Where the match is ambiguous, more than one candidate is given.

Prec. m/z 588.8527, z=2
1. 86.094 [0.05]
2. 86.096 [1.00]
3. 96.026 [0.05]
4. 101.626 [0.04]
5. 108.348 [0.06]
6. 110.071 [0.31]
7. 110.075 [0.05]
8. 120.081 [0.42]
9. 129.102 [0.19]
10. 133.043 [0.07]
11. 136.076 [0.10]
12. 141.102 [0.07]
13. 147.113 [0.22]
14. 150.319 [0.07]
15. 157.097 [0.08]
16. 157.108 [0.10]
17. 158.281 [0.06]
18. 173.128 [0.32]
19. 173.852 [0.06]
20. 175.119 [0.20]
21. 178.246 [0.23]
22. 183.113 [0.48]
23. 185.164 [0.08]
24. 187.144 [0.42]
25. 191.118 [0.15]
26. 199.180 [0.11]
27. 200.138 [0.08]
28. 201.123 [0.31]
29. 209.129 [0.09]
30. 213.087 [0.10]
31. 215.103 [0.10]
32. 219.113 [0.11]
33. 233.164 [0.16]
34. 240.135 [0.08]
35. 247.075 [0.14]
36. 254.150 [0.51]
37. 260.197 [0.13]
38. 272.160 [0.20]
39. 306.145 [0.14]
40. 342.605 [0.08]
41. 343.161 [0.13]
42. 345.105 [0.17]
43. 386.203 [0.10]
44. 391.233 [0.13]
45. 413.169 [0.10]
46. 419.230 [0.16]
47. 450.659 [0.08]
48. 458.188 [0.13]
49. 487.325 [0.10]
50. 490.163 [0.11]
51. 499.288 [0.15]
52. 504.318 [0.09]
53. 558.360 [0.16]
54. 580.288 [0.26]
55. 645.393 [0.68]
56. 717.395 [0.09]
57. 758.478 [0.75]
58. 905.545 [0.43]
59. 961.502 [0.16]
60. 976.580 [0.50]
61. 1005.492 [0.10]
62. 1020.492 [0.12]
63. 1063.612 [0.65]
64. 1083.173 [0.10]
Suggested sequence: ISAFLSANILK
Est. probability: 0.99
Alternatives: none close
Modifications: none; Formula: C55H93N13O15; Monoisotopic mass: 1175.6914 Da; Precursor mass error: -0.5 ppm; Explained intensity: 62%; Bonds covered: 9 of 10; Order taken from the database: N8-I9
Matched peaks: 86.10 imm(L/I) | 758.48 y7 | 645.39 y6 | 1063.61 y10 | 254.15 b3-18 | 976.58 y9 | 183.11 b2-18 | 905.55 y8 | 120.08 imm(F) | 173.13 a2 | 201.12 b2 | 147.11 y1 | 272.16 b3 | 129.10 y1-18 | 419.23 b4 | 558.36 y5 | 191.12 int(AF-28) | 306.15 int(SAF) | 260.20 y2 | 391.23 a4 | 219.11 int(AF) | 487.33 y4 | 386.20 int(LSAN)

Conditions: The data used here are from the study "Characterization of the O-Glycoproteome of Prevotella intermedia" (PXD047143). organism=Prevotella intermedia ATCC 25611 = DSM 20706. Cleaved with trypsin. Recorded with HCD fragmentation (instrument: Orbitrap Fusion Lumos).